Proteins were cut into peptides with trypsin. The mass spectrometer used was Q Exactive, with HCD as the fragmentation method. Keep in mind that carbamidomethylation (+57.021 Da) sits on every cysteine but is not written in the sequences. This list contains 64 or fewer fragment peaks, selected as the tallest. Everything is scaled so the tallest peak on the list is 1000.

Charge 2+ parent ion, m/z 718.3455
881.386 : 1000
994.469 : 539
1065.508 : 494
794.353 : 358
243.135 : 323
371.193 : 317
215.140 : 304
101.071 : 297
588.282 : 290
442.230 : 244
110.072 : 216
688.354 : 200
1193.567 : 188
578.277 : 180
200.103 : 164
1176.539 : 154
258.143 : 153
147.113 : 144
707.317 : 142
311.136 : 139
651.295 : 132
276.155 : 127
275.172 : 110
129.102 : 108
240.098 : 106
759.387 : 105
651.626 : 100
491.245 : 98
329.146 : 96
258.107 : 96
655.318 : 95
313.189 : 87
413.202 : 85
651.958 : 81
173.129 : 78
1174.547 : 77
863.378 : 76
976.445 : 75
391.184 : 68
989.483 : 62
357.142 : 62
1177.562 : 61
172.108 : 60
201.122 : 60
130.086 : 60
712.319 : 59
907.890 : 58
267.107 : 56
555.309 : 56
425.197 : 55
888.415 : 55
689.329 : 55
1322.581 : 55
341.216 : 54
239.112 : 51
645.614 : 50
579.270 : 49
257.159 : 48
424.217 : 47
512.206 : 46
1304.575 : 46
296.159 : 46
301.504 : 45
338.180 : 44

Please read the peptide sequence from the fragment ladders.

The precursor appears at m/z 718.3455 with charge 2+; its neutral mass is 1434.676 Da.

y ladder, read from the C-terminal end, beginning with water plus a proton (19.018):
y1 147.113: +128.095 = K
y2 275.172: +128.059 = Q
y4 491.245: +216.073 = a gap, perhaps D + T, or E + S
y5 578.277: +87.032 = S
y6 707.317: +129.040 = E
y7 794.353: +87.036 = S
y8 881.386: +87.033 = S
y9 994.469: +113.083 = L/I
y10 1065.508: +71.039 = A
y11 1193.567: +128.059 = Q
Gap between the last y ion and the whole peptide (MH+): 242.12 = a gap, perhaps E + L/I, or N + Q

Here is the b series, read from the N-terminus and starting from a proton (1.007):
b2 243.135: +242.128 = a gap, perhaps E + L/I, or K + N
b3 371.193: +128.058 = Q
b4 442.230: +71.037 = A
b5 555.309: +113.079 = L/I

Sequence with mass gaps: [gap 242.128]QALSSES[gap 216.073]QK. L = Leu or Ile.

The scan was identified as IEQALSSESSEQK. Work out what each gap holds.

The gap of 242.128 is IE, calculated 242.127.
The gap of 216.073 is SE, calculated 216.075.
The peptide's calculated mass is 1434.684 Da.

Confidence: 0.90
Fragment annotation: 101.071 -> Imm-Q, 129.102 -> y1-H2O, 130.086 -> y1-NH3, 147.113 -> y1, 172.108 -> int. QA-CO, 200.103 -> int. QA, 215.140 -> a2, 240.098 -> int. EQ-H2O, 243.135 -> b2, 257.159 -> y2-H2O, 258.107 -> int. EQ, 258.143 -> y2-NH3, 275.172 -> y2, 311.136 -> int. EQA-H2O, 313.189 -> int. QAL, 329.146 -> int. EQA, 371.193 -> b3, 424.217 -> b4-H2O, 442.230 -> b4, 491.245 -> y4, 555.309 -> b5, 578.277 -> y5, 588.282 -> y11-H2O 2+, 707.317 -> y6, 794.353 -> y7, 863.378 -> y8-H2O, 881.386 -> y8, 994.469 -> y9, 1065.508 -> y10, 1176.539 -> y11-NH3, 1193.567 -> y11
Another precursor seems to contribute: VTHESSAHEGQTEAPSIDEK, charge 3, m/z 718.00; its peaks: 201.122 -> b2, 276.155 -> y2, 391.184 -> y3, 688.354 -> y6, 759.387 -> y7, 989.483 -> y9